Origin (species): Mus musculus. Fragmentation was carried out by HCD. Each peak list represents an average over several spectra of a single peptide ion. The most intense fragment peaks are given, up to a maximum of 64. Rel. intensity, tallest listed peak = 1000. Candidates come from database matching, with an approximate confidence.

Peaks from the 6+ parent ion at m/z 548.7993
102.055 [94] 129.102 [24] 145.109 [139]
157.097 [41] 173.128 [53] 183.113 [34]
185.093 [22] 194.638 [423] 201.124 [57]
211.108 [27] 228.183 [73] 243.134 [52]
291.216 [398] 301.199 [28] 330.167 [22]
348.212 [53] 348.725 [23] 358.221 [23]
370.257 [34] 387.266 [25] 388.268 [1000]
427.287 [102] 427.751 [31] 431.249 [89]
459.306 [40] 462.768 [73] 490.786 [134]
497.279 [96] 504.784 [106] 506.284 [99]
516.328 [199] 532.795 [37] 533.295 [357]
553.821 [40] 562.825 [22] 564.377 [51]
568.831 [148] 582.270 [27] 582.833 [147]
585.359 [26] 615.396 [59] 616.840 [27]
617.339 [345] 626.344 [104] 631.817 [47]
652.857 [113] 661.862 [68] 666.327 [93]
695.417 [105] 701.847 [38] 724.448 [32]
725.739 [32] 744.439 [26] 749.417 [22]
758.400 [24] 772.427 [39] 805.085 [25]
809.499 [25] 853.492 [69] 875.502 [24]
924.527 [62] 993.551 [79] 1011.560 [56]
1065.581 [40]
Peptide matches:
1. (+144.10)-FK(+144.10)MPS(+79.97)FGVSAPGK(+144.10)PSLEASLEVGAPK(+144.10) (prob. 0.99)
Modified residues: an iTRAQ 4-plex tag on the N-terminus, an iTRAQ 4-plex tag on K2, phosphorylation on S5, an iTRAQ 4-plex tag on K13 and an iTRAQ 4-plex tag on K26 | Elemental formula: C136[13C]12H240N33[15N]4O42PS | Matched intensity: 68% | Residues the ladder does not order: F1-K2, P4-V8, S9-E17, A18-L20
Annotation: E immonium = 102.055 | GV-CO internal = 129.102 | tag ion = 145.109 | GV internal = 157.097 | SL-CO internal = 173.128 | SL-H2O internal = 183.113 | PS internal = 185.093 | y2++ = 194.638 | SL internal = 201.124 | LE internal = 243.134 | y1+ = 291.216 | SLE internal = 330.167 | b3++ = 348.212 | y2-H2O+ = 370.257 | y2+ = 388.268 | b5-H3PO4++ = 431.249 | y3+ = 459.306 | b6-H3PO4++ = 504.784 | y4+ = 516.328 | b7-H3PO4++ = 533.295 | b2+ = 564.377 | b8-H3PO4++ = 582.833 | y5+ = 615.396 | b9-H3PO4++ = 626.344 | b8++ = 631.817 | b10-H3PO4++ = 661.862 | b9-H2O++ = 666.327 | b3+ = 695.417 | b10-H2O++ = 701.847 | PGK(+144.10)PSL internal = 724.448 | y6+ = 744.439 | b17+++ = 758.400 | b7-H3PO4+ = 1065.581